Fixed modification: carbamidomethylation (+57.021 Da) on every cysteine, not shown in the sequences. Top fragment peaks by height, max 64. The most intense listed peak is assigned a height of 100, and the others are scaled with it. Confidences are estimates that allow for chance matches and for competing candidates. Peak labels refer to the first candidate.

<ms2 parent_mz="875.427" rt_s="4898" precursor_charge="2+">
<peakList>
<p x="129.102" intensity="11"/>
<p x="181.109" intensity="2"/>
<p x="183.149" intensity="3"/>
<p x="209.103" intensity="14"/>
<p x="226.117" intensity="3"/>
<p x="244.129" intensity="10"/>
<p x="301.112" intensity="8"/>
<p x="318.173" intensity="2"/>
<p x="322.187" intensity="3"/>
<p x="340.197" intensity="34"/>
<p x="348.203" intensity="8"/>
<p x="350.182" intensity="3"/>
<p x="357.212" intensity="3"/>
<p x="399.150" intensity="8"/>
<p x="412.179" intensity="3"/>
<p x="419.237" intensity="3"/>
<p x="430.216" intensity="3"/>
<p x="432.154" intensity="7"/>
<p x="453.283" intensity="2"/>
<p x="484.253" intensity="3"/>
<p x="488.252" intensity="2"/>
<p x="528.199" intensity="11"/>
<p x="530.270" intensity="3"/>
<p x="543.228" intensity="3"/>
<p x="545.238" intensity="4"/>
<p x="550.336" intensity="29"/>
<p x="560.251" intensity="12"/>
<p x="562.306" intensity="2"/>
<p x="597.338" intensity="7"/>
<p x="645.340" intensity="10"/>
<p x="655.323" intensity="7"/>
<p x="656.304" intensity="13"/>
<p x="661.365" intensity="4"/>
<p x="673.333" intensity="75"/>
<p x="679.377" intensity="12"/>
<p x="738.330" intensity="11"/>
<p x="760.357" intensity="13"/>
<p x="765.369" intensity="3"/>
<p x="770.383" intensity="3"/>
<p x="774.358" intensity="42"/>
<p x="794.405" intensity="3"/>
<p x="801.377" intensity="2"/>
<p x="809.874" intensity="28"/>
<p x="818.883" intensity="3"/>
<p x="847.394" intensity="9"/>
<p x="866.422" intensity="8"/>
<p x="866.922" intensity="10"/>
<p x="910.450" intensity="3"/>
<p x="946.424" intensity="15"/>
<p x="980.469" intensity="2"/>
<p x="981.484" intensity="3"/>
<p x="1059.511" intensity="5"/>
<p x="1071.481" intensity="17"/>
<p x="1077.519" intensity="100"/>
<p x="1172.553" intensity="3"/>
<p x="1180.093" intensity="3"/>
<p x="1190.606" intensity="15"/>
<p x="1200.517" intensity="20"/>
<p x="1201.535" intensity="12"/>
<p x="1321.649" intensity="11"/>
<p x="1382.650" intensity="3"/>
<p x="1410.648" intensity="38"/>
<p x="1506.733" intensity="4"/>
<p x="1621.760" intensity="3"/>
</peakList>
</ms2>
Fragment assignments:
- 1077.519: y_10
- 673.333: b_6
- 774.358: b_14 2+
- 1410.648: b_13
- 340.197: y_3
- 550.336: y_5
- 809.874: b_15 2+
- 1200.517: b_11
- 1071.481: b_10
- 1190.606: y_11
- 209.103: int HA
- 656.304: b_6-NH3
- 560.251: b_5
- 679.377: y_6
- 1321.649: y_12
- 866.922: precursor-NH3 2+
- 244.129: b_2
- 645.340: a_6
- 348.203: int PLH
- 301.112: int DGQ
- 866.422: precursor-H2O 2+
- 399.150: int PGED
- 655.323: b_6-H2O
- 432.154: int DGQM
- 1059.511: y_10-H2O
- 1506.733: y_14
- 661.365: y_6-H2O
- 412.179: b_4-NH3
- 794.405: y_7
- 1621.760: y_15
- 765.369: b_14-H2O 2+
- 419.237: int PLHA
- 543.228: b_5-NH3
- 770.383: b_7
- 322.187: y_3-H2O
- 226.117: b_2-H2O
- 980.469: y_9
- 181.109: int HA-CO
- 453.283: y_4
- 801.377: b_15-NH3 2+
Top hit: KDGQMLPGEDEPLHAL - 0.99
Formula: C75H120N20O26S; Calculated mass: 1748.8403 Da; Explained intensity: 81%; Bonds covered: 13 of 15; From protein: Splicing factor 1 (SF1, Q15637); Residues: 191-206; Organism: Homo sapiens; Order taken from the database: G3-Q4, G8-E9

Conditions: Sampled organism(s): Homo sapiens. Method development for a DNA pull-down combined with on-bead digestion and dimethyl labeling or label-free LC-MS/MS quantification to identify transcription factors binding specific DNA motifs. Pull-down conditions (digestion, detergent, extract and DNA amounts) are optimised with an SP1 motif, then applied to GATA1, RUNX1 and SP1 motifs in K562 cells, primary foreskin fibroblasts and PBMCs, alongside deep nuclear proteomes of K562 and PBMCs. Sample conditions: strain: K562; treatment: none (nuclear proteome); extract: nuclear extract, FASP digest; method: label-free, SAX fractionation; fraction: SAX pH 4. The fragmentation method was HCD.